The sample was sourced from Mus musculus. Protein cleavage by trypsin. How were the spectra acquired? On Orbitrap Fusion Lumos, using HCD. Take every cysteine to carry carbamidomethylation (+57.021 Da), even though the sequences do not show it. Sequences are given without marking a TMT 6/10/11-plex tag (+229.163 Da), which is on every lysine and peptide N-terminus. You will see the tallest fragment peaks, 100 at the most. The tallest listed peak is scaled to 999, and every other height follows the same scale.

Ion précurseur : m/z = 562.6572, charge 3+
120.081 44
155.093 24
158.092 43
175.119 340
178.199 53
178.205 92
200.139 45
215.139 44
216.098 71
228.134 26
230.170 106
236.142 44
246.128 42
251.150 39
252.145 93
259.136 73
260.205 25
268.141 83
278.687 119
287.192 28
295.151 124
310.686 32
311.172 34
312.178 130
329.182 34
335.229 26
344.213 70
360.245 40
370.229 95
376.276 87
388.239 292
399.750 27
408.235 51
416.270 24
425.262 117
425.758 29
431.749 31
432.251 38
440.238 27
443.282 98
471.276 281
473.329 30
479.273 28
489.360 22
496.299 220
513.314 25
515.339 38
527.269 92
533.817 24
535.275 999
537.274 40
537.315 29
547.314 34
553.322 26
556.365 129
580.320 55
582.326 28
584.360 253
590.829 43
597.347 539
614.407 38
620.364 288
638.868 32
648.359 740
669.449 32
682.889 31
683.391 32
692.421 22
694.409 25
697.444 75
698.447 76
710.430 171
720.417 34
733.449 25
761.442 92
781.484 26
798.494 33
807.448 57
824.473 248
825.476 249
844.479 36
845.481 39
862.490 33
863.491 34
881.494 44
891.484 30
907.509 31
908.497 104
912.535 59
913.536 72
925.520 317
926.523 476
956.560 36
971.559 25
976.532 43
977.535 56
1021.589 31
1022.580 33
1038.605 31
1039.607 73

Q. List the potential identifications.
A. GTM(+15.99)ILTNLTALHR, near certain, 99%

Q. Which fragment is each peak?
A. 175.119: y1, 312.178: y2, 425.262: y3, 496.299: y4, 597.347: y5, 710.430: y6, 824.473: y7, 925.520: y8, 1038.605: y9, 287.192: b1, 388.239: b2, 535.275: b3, 648.359: b4, 761.442: b5, 862.490: b6, 976.532: b7, 158.092: y1-NH3, 295.151: y2-NH3, 408.235: y3-NH3, 479.273: y4-NH3, 580.320: y5-NH3, 692.421: y6-H2O, 807.448: y7-NH3, 907.509: y8-H2O, 908.497: y8-NH3, 370.229: b2-H2O, 471.276: b3-CH4SO, 584.360: b4-CH4SO, 697.444: b5-CH4SO, 798.494: b6-CH4SO, 844.479: b6-H2O, 912.535: b7-CH4SO, 360.245: a2, 620.364: a4, 733.449: a5, 200.139: int. NL-CO, 215.139: int. LT, 216.098: int. TN, 228.134: int. NL, 251.150: int. LH, 311.172: int. LTN-H2O, 329.182: int. LTN, 230.170: whole tag, 825.476: y7 M+1, 863.491: b6 M+1

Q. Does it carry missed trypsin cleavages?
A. It has none.

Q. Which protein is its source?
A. Cytochrome P450 2J5 (Cyp2j5, O54749), residues 397 to 409.

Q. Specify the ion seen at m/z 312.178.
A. You are looking at y2 at m/z 312.178, which corresponds to the last 2 residues (HR), charge 1+.